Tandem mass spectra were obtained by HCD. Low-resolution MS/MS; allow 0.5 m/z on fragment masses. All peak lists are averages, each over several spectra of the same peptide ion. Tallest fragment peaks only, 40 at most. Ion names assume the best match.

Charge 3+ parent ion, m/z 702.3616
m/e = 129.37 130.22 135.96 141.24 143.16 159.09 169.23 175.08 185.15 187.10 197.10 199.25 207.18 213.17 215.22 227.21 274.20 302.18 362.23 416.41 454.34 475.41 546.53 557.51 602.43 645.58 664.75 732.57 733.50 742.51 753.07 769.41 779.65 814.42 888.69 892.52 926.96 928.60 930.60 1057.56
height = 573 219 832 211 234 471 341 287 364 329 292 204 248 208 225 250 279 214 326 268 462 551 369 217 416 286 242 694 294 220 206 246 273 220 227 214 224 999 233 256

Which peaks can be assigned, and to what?
362.23 y4, 475.41 y5, 546.53 y6, 732.57 y7, 416.41 y8++, 928.60 y9, 1057.56 y10, 302.18 b2, 602.43 b5, 814.42 b7, 274.20 a2, 135.96 imm(Y), 159.09 imm(W), 733.50 y7 13C

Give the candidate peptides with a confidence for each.
DWSNVVLAYEPVWAIGTGK
Confidence in the match: 99%